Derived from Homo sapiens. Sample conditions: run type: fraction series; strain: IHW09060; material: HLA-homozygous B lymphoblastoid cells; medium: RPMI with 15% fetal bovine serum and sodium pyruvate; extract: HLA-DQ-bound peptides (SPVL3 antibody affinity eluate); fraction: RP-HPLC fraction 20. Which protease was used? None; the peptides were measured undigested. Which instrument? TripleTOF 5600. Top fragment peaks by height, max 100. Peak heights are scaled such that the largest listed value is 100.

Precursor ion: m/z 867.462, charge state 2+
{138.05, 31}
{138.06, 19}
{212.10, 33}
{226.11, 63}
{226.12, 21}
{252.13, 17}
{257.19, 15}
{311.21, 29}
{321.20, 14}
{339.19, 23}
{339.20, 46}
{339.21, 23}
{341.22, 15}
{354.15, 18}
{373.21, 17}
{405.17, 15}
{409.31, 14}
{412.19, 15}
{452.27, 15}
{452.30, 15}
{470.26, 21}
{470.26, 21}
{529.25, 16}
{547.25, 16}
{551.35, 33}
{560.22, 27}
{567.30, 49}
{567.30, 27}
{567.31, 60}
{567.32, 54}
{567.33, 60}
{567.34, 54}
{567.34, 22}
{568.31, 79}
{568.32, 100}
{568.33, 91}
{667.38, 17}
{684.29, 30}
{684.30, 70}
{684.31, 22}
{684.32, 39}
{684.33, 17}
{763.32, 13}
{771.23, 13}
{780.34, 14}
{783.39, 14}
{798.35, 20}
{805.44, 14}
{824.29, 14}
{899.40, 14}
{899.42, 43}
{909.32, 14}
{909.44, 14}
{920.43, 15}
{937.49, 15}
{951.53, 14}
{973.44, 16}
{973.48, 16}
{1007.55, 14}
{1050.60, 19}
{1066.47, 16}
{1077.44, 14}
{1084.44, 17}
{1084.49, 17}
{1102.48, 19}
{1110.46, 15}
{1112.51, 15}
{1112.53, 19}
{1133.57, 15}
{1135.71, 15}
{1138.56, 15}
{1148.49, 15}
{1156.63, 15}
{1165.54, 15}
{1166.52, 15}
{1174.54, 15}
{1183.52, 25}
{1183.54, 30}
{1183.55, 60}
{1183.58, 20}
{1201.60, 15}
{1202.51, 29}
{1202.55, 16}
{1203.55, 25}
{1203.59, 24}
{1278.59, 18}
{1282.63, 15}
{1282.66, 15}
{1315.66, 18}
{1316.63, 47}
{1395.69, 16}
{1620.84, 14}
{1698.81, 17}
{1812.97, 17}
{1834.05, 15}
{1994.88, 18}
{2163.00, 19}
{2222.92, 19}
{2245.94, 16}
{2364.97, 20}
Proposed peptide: IPQLVANVTNPNSTEH
Assignment confidence: near certain, 99%
Other candidates: none
Mods: none
Formula: C74H120N22O26
Monoisotopic mass: 1732.8744 Da
Matched intensity: 16%
Backbone bonds with an ion: 8 of 15
Residues the ladder does not order: P2-Q3, N7-V8, P11-H16
Peak assignments: y6+ = 684.30, b3+ = 339.20, b5+ = 551.35, y11+ = 1183.54, a3+ = 311.21, y7+ = 798.35, b10+ = 1050.60, y13+ = 1395.69, y11-NH3+ = 1166.52, y12+ = 1282.63, y11-H2O+ = 1165.54, b4+ = 452.30, y10+ = 1112.51, y8+ = 899.40, y15+ = 1620.84, y7-H2O+ = 780.34, b3-H2O+ = 321.20